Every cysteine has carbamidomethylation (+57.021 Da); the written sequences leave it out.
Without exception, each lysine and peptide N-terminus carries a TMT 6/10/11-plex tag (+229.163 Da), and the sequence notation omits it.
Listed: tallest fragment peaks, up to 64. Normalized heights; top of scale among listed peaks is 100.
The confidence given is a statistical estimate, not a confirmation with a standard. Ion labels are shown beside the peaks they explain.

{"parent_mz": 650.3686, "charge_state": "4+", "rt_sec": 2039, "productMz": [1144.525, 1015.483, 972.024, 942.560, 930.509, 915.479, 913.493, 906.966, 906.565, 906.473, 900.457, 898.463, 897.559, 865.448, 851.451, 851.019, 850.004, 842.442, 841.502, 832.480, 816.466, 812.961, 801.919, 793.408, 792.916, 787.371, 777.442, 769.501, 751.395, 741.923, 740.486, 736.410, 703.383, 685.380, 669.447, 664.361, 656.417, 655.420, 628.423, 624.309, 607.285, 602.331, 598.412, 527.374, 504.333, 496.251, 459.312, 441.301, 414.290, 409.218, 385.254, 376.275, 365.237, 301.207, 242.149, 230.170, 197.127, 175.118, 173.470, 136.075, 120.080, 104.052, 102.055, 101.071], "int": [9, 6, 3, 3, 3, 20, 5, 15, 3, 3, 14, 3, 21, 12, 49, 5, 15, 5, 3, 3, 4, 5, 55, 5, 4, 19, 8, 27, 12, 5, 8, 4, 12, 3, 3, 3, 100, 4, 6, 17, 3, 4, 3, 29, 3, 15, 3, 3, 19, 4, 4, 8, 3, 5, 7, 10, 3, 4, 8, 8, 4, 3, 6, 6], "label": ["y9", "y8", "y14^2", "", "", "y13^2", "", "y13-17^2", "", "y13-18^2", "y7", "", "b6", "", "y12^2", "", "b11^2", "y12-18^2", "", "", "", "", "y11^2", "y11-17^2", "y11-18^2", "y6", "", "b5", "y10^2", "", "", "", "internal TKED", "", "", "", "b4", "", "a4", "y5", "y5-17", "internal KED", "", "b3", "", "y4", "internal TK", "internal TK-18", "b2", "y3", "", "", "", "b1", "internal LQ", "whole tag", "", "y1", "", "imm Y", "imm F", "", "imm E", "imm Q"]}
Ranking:
* ALLELQVTKEDLYQSFSR (confidence 99%)
Modified residues: only the fixed ones
Precursor mass error: -0.7 ppm
Share of listed intensity explained: 82%
From protein: Elongation factor 2 (CTHT_0033570, G0S5T7)
Protein positions: 165-182
Organism: Chaetomium thermophilum
Observed mass: 2597.445 Da

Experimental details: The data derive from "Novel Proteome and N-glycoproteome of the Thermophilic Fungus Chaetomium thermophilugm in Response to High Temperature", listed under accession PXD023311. The sample was sourced from Thermochaetoides thermophila. Digestion protease: trypsin. Run on Q Exactive Plus, fragmented with HCD.